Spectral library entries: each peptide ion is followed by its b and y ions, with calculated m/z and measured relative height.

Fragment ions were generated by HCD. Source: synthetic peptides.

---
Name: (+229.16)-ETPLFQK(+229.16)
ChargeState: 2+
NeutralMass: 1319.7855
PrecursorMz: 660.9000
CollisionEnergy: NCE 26
data:
  359.213: 72  # b1
  376.276: 34  # y1
  431.273: 7  # y5^2+
  460.260: 100  # b2
  481.797: 16  # y6^2+
  504.334: 24  # y2
  651.403: 34  # y3
  670.397: 19  # b4
  817.466: 17  # b5
  861.540: 67  # y5
  945.524: 14  # b6
  962.587: 37  # y6

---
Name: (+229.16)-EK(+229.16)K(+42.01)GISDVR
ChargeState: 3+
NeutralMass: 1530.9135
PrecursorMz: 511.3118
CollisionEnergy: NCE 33
data:
  175.119: 5  # y1
  274.187: 84  # y2
  443.792: 1  # b3^2+
  472.302: 1  # b4^2+
  528.845: 3  # b5^2+
  572.361: 1  # b6^2+
  629.874: 100  # b7^2+
  679.408: 2  # b8^2+

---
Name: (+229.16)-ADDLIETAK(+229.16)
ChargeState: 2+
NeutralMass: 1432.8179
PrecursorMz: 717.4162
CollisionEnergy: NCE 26
data:
  301.207: 15  # b1
  376.276: 21  # y1
  416.234: 44  # b2
  447.313: 15  # y2
  531.261: 100  # b3
  548.361: 35  # y3
  644.345: 27  # b4
  677.403: 35  # y4
  757.429: 31  # b5
  790.487: 25  # y5
  886.472: 30  # b6
  903.571: 73  # y6
  987.520: 12  # b7
  1018.598: 33  # y7
  1058.557: 11  # b8
  1133.625: 15  # y8

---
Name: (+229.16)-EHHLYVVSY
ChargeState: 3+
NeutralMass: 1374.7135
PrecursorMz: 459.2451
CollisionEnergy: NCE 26
data:
  182.081: 46  # y1
  269.113: 28  # y2
  317.169: 25  # b3^2+
  359.213: 2  # b1
  373.711: 52  # b4^2+
  455.243: 100  # b5^2+
  496.272: 12  # b2
  504.777: 82  # b6^2+
  554.311: 16  # b7^2+
  597.827: 10  # b8^2+
  633.331: 14  # b3
  746.415: 10  # b4
  909.478: 2  # b5
  1008.546: 2  # b6

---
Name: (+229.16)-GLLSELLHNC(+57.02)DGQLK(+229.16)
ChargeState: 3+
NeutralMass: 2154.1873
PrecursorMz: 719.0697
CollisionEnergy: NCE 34
data:
  287.192: 3  # b1
  376.276: 55  # y1
  400.276: 8  # b2
  475.252: 1  # y6^2+
  489.360: 39  # y2
  513.360: 12  # b3
  532.274: 4  # y7^2+
  546.834: 50  # b8^2+
  600.392: 12  # b4
  600.803: 84  # y8^2+
  603.856: 53  # b9^2+
  617.418: 12  # y3
  657.345: 12  # y9^2+
  674.440: 62  # y4
  683.871: 17  # b10^2+
  713.887: 9  # y10^2+
  729.434: 74  # b5
  741.385: 38  # b11^2+
  769.895: 10  # b12^2+
  778.409: 9  # y11^2+
  789.467: 36  # y5
  821.925: 3  # y12^2+
  833.925: 25  # b13^2+
  842.518: 90  # b6
  878.467: 2  # y13^2+
  890.467: 9  # b14^2+
  949.497: 41  # y6
  955.603: 100  # b7
  1063.540: 59  # y7
  1092.661: 6  # b8
  1200.599: 16  # y8
  1206.704: 2  # b9
  1313.683: 2  # y9

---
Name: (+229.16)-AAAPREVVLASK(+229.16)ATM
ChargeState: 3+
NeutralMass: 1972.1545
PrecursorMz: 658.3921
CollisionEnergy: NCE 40
data:
  150.058: 7  # y1
  251.106: 10  # y2
  301.207: 30  # b1
  340.204: 3  # y4^2+
  348.721: 33  # b5^2+
  372.244: 39  # b2
  383.720: 3  # y5^2+
  413.243: 21  # b6^2+
  443.282: 100  # b3
  462.777: 14  # b7^2+
  512.311: 21  # b8^2+
  540.334: 4  # b4
  568.853: 14  # b9^2+
  604.372: 16  # b10^2+
  639.370: 4  # y10^2+
  647.888: 10  # b11^2+
  679.401: 36  # y4
  766.433: 33  # y5
  801.466: 7  # y13^2+
  825.478: 4  # b6
  826.517: 5  # b12^2+
  836.984: 9  # y14^2+
  837.470: 41  # y6
  924.546: 4  # b7
  950.554: 24  # y7
  1023.615: 6  # b8
  1049.623: 13  # y8
  1136.699: 3  # b9
  1148.691: 4  # y9
  1207.736: 7  # b10
  1277.734: 5  # y10
  1294.768: 7  # b11

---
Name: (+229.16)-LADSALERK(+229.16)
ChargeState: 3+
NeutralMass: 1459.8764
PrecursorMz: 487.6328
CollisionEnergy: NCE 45
data:
  266.692: 8  # y2^2+
  331.213: 9  # y3^2+
  343.254: 31  # b1
  376.276: 100  # y1
  414.291: 16  # b2
  466.790: 19  # y6^2+
  524.303: 3  # y7^2+
  529.318: 74  # b3
  543.311: 4  # b8^2+
  559.822: 5  # y8^2+
  616.350: 55  # b4
  687.387: 37  # b5
  800.472: 7  # b6
  929.514: 5  # b7
  932.573: 3  # y6
  1118.637: 4  # y8

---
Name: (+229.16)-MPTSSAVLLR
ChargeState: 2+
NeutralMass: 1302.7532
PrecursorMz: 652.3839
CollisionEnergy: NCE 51
data:
  175.119: 100  # y1
  288.203: 11  # y2
  361.211: 71  # b1
  401.287: 5  # y3
  458.263: 6  # b2
  500.355: 4  # y4
  559.311: 9  # b3
  571.393: 3  # y5
  646.343: 19  # b4
  658.425: 3  # y6
  733.375: 34  # b5
  745.457: 4  # y7
  804.412: 14  # b6
  846.504: 3  # y8
  903.481: 1  # b7
  943.557: 5  # y9

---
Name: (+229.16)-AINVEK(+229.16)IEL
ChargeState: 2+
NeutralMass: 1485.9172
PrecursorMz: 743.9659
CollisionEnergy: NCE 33
data:
  301.207: 44  # b1
  414.291: 33  # b2
  528.334: 20  # b3
  557.355: 47  # b6^2+
  613.897: 57  # b7^2+
  627.403: 16  # b4
  678.419: 100  # b8^2+
  731.486: 19  # y4
  756.445: 19  # b5
  860.529: 16  # y5
  959.597: 10  # y6
  1073.640: 22  # y7
  1186.724: 16  # y8

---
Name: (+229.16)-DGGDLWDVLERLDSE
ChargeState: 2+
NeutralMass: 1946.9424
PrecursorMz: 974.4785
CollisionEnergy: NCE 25
data:
  345.197: 28  # b1
  402.219: 2  # b2
  459.240: 1  # b3
  574.267: 37  # b4
  619.305: 9  # y5
  687.351: 5  # b5
  743.380: 7  # b11^2+
  799.922: 5  # b12^2+
  857.436: 100  # b13^2+
  861.431: 2  # y7
  873.430: 4  # b6
  900.952: 9  # b14^2+
  988.457: 26  # b7
  1075.527: 3  # y9
  1087.526: 3  # b8
  1329.652: 2  # b10
  1374.690: 9  # y11
  1603.760: 2  # y14